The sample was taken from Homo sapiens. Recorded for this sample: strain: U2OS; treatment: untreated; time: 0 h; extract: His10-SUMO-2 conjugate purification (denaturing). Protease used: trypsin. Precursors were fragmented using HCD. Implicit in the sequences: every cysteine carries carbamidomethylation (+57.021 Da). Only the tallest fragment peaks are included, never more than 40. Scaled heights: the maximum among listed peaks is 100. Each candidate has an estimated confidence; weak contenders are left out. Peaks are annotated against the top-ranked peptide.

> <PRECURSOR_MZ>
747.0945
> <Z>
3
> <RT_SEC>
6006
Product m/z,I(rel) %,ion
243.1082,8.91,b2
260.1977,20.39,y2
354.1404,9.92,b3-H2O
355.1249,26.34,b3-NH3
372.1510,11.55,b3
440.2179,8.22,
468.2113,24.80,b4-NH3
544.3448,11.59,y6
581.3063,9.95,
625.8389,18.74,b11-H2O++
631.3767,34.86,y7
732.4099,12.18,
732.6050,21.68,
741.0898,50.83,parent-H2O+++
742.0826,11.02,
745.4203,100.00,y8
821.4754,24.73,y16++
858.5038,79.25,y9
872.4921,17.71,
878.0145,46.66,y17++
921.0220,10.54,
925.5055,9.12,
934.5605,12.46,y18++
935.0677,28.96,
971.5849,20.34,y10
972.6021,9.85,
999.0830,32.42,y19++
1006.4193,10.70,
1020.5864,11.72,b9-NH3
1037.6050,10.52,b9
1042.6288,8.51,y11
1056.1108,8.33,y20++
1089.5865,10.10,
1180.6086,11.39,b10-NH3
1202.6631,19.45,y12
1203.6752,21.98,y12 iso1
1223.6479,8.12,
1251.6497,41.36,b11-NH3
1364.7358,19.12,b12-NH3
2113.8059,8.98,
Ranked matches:
1. QNEIILRAVCALLNSGGGIIK: 0.99
Mods: only the fixed ones
Calculated mass: 2238.2518 Da
Mass error: +4.4 ppm
Share of listed intensity explained: 79%
From protein: Schlafen family member 5 (SLFN5, Q08AF3)
Location: 39-59
Organism: Homo sapiens
Measured neutral mass: 2238.262 Da